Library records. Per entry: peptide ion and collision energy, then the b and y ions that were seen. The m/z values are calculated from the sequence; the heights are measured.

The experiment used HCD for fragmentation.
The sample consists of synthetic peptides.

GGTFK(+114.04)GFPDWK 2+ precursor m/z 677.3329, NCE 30
mass=1239.616 rel=10 assignment=y9
mass=1207.553 rel=40 assignment=b10
mass=1138.568 rel=110 assignment=y8
mass=1021.474 rel=100 assignment=b9
mass=991.500 rel=380 assignment=y7
mass=906.447 rel=20 assignment=b8
mass=809.394 rel=270 assignment=b7
mass=749.362 rel=959 assignment=y6
mass=692.340 rel=160 assignment=y5
mass=662.326 rel=50 assignment=b6
mass=648.822 rel=90 assignment=y10^2+
mass=620.311 rel=310 assignment=y9^2+
mass=605.304 rel=260 assignment=b5
mass=569.788 rel=200 assignment=y8^2+
mass=545.272 rel=999 assignment=y4
mass=496.253 rel=110 assignment=y7^2+
mass=448.219 rel=100 assignment=y3
mass=363.166 rel=40 assignment=b4
mass=333.192 rel=969 assignment=y2
mass=216.098 rel=150 assignment=b3
mass=147.113 rel=230 assignment=y1
mass=115.050 rel=20 assignment=b2

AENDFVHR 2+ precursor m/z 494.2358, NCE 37
mass=916.427 rel=90 assignment=y7
mass=787.385 rel=959 assignment=y6
mass=673.342 rel=519 assignment=y5
mass=558.315 rel=999 assignment=y4
mass=430.157 rel=60 assignment=b4
mass=411.246 rel=689 assignment=y3
mass=337.174 rel=40 assignment=y5^2+
mass=312.178 rel=749 assignment=y2
mass=279.661 rel=40 assignment=y4^2+
mass=201.087 rel=509 assignment=b2
mass=175.119 rel=779 assignment=y1

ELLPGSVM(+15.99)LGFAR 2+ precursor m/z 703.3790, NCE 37
mass=1163.624 rel=35 assignment=y11
mass=1050.540 rel=579 assignment=y10
mass=953.487 rel=386 assignment=y9
mass=896.466 rel=158 assignment=y8
mass=809.434 rel=88 assignment=y7
mass=710.365 rel=298 assignment=y6
mass=563.330 rel=350 assignment=y5
mass=525.774 rel=631 assignment=y10^2+
mass=450.246 rel=368 assignment=y4
mass=405.221 rel=18 assignment=y7^2+
mass=393.224 rel=70 assignment=y3
mass=356.218 rel=18 assignment=b3
mass=355.686 rel=35 assignment=y6^2+
mass=246.156 rel=70 assignment=y2
mass=243.134 rel=999 assignment=b2
mass=175.119 rel=245 assignment=y1

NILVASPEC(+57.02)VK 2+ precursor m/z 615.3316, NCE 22
mass=1083.550 rel=30 assignment=b10
mass=1002.529 rel=959 assignment=y9
mass=889.445 rel=829 assignment=y8
mass=790.376 rel=999 assignment=y7
mass=719.339 rel=430 assignment=y6
mass=632.307 rel=260 assignment=y5
mass=598.356 rel=90 assignment=b6
mass=511.324 rel=160 assignment=b5
mass=501.768 rel=130 assignment=y9^2+
mass=440.287 rel=310 assignment=b4
mass=406.212 rel=30 assignment=y3
mass=341.218 rel=819 assignment=b3
mass=228.134 rel=829 assignment=b2
mass=147.113 rel=100 assignment=y1

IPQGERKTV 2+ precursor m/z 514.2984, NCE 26
mass=914.505 rel=60 assignment=y8
mass=817.453 rel=110 assignment=y7
mass=809.463 rel=10 assignment=b7
mass=689.394 rel=80 assignment=y6
mass=503.330 rel=20 assignment=y4
mass=457.756 rel=999 assignment=y8^2+
mass=455.759 rel=40 assignment=b8^2+
mass=409.230 rel=60 assignment=y7^2+
mass=405.235 rel=10 assignment=b7^2+
mass=339.203 rel=10 assignment=b3
mass=211.144 rel=30 assignment=b2